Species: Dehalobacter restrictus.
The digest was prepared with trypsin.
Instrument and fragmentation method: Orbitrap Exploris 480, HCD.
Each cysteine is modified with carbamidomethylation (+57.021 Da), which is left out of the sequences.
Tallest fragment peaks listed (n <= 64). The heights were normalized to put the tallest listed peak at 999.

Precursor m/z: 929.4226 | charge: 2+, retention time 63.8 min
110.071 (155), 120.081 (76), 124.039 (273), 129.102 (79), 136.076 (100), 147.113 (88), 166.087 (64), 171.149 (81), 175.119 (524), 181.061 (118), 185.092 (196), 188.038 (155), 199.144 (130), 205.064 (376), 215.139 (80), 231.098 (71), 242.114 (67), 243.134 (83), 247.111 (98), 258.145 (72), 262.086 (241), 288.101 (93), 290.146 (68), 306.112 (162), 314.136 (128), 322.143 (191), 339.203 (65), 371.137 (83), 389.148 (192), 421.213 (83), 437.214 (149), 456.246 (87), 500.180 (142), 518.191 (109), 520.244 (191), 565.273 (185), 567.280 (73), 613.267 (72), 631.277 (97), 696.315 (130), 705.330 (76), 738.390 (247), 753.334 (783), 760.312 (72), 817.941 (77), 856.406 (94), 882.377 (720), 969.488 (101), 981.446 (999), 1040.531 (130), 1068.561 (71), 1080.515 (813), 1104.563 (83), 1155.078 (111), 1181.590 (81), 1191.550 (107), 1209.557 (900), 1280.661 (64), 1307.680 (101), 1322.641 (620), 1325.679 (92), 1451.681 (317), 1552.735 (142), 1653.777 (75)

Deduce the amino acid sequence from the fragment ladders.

The precursor at m/z 929.4226 with charge 2+ has a neutral mass of 1856.831 Da.

y series | from C-terminus | start H2O + H+ (19.018):
y1 175.119: +156.101 = R
y2 290.146: +115.027 = D
y3 437.214: +147.068 = F
y4 565.273: +128.059 = Q
y5 696.315: +131.042 = M
y6 753.334: +57.019 = G
y7 882.377: +129.043 = E
y8 981.446: +99.069 = V
y9 1080.515: +99.069 = V
y10 1209.557: +129.042 = E
y11 1322.641: +113.084 = L/I
y12 1451.681: +129.040 = E
y13 1552.735: +101.054 = T
y14 1653.777: +101.042 = T
Spacing between the final y ion and MH+: 204.06 = a mass that would fit G + M(+15.99)

The b series is read from the N-terminus and starts from a proton (1.007):
b2 205.064: +204.057 = a mass that would fit G + M(+15.99)
b3 306.112: +101.048 = T

Putting the steps together: {204.057}TTELEVVEGMQFDR. This is not a full sequence. Read L as L or I.

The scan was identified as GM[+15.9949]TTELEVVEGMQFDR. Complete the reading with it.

The gap of 204.057 is GM[+15.9949], calculated 204.057.
Whole peptide: calculated 1856.828 Da, measured 1856.831.

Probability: 99%
Fragment matches:
y8: 981.446
y10: 1209.557
y9: 1080.515
y6: 753.334
y7: 882.377
y11: 1322.641
y1: 175.119
b2: 205.064
y12: 1451.681
b4-H2O: 389.148
y4: 565.273
b3: 306.112
y3: 437.214
y13: 1552.735
internal VV: 199.144
y5: 696.315
b5-H2O: 518.191
y10-H2O: 1191.550
b6-H2O: 631.277
b3-H2O: 288.101
internal EL: 243.134
internal VV-CO: 171.149
internal EL-CO: 215.139
imm(F): 120.081
y14: 1653.777
b7-H2O: 760.312
internal TE: 231.098
y2: 290.146
b3-CH4SO: 242.114